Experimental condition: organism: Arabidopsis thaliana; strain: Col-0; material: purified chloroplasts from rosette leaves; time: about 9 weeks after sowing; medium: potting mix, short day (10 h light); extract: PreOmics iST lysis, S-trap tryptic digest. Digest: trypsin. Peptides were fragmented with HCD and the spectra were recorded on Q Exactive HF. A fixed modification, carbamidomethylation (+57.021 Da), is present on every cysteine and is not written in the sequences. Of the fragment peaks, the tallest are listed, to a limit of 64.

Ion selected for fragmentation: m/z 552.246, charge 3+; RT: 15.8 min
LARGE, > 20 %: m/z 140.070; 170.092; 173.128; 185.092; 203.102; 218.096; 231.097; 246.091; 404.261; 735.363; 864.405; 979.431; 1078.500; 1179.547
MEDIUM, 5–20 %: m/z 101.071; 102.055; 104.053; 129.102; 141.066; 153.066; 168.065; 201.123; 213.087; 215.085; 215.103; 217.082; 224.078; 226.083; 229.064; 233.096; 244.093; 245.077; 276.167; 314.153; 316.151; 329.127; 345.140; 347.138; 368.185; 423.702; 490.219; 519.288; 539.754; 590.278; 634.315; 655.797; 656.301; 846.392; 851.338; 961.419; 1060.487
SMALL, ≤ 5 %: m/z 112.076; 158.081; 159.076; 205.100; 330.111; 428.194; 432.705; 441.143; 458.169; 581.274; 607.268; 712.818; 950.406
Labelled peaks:
y3 +TRK 404.261
y4 +D 519.288
y5 +D 634.315
y6 +T 735.363
y6²⁺ 368.185
y7 +E 864.405
y7²⁺ 432.705
y8 +D 979.431
y8²⁺ 490.219
y9 +V 1078.500
y9²⁺ 539.754
y10 +T 1179.547
y10²⁺ 590.278
y11²⁺ +M 655.797
y12²⁺ +N 712.818
b2 +TE 231.097
b3 +N 345.140
y1-H2O 129.102
y7-H2O 846.392
y7-H2O²⁺ 423.702
y8-H2O 961.419
y9-H2O 1060.487
y10-H2O²⁺ 581.274
b2-H2O 213.087
b4-H2O 458.169
a2 203.102
int TV-CO 173.128
int TV 201.123
int MT-CO 205.100
int MT-H2O 215.085
int VD 215.103
int TD 217.082
int NM-CO 218.096
int EN-H2O 226.083
int MT 233.096
int EN 244.093
int DE 245.077
int NM 246.091
int TVD 316.151
int NMT-H2O 329.127
int NMT 347.138
Imm-E 102.055
Imm-M 104.053
y11²⁺ 13C 656.301
Possible identities: {"TENMTVDETDDTRK": 0.99}
Modified residues: none
Formula: C64H107N19O30S
Matched intensity: 79%
Bonds covered: 10 of 13
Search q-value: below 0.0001
Measured neutral mass: 1653.716 Da